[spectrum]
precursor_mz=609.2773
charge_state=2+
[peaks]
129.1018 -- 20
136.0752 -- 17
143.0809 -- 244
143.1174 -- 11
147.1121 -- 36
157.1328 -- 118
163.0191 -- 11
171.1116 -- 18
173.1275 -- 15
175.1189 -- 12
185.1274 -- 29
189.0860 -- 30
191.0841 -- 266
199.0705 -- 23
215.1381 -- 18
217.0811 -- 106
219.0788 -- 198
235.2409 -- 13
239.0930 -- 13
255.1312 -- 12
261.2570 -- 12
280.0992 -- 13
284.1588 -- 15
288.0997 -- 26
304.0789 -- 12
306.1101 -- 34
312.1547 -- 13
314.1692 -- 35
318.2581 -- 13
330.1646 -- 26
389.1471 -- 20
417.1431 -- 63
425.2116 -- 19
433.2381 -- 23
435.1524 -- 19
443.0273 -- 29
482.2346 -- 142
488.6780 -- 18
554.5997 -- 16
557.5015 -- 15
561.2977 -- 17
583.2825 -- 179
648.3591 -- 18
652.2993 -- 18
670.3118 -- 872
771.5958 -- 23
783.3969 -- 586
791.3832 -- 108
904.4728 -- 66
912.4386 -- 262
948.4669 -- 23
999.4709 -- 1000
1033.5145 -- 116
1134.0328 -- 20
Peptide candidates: {"SMSELSTGYSR": 0.99}
Molecular formula: C49H80N14O20S; Calculated monoisotopic mass: 1216.5394 Da; Cleavages seen: 8 of 10; Protein: Alkaline/neutral invertase CINV1 (CINV1, Q9LQF2); Residues: 44-54; Protein's organism: Arabidopsis thaliana; Precursor neutral mass: 1216.540 Da
Annotated peaks: 136.0752: Y immonium; 175.1189: y1; 189.0860: internal ST; 191.0841: a2; 199.0705: internal SE-H2O; 217.0811: internal SE; 219.0788: b2; 288.0997: b3-H2O; 306.1101: b3; 312.1547: internal SEL-H2O; 330.1646: internal SEL; 417.1431: b4-H2O; 425.2116: y3; 435.1524: b4; 482.2346: y4; 583.2825: y5; 652.2993: y6-H2O; 670.3118: y6; 783.3969: y7; 912.4386: y8; 999.4709: y9

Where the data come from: The sample is from Arabidopsis thaliana. Soluble leaf proteins immunoprecipitated with anti-YFP µMACS beads; TCA precipitation, microwave trypsin digestion, optional Phoenix cleanup; nanoAcquity C18 90-min gradient, Q Exactive DDA top12 HCD; MaxQuant. The sample: strain: Col-0; extract: anti-YFP co-immunoprecipitate. Proteins were proteolysed with trypsin. Recorded on Q Exactive. These are deconvoluted peaks, so an ion of higher charge, the precursor included, can appear at its 1+ m/z.